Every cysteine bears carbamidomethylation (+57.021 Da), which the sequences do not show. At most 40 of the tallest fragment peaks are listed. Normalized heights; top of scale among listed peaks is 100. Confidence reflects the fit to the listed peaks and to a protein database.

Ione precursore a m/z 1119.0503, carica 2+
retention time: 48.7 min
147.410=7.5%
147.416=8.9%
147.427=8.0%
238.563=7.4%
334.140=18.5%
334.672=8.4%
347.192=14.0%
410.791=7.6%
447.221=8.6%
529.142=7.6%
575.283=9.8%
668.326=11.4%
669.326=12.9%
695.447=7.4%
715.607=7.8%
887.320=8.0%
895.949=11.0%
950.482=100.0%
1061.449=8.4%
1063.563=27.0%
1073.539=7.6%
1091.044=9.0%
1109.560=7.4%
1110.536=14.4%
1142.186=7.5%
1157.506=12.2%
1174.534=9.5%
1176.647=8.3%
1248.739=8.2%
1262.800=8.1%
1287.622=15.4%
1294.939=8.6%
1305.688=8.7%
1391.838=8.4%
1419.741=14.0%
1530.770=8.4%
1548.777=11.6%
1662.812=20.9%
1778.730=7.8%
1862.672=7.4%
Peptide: FDALQNENELLPTYEIAEK
How sure: 0.99
Other contenders: -
PTMs: none
Elemental formula: C100H153N23O35
Calculated monoisotopic mass: 2236.0899 Da
Bonds covered: 10 of 18
Stretches of unproven order: F1-A3, P12-I16, A17-K19
Peaks accounted for:
334.140	b3
347.192	y3
447.221	b4
575.283	b5
895.949	y15²⁺
950.482	y8
1061.449	b9
1063.563	y9
1110.536	p-NH3²⁺
1157.506	b10-NH3
1174.534	b10
1176.647	y10
1287.622	b11
1305.688	y11
1419.741	y12
1530.770	y13-H2O
1548.777	y13
1662.812	y14

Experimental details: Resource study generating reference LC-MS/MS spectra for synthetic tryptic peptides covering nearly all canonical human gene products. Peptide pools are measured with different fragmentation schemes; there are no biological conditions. Experimental condition: run type: standard. Fragmentation type: HCD. The peptides are synthetic standards.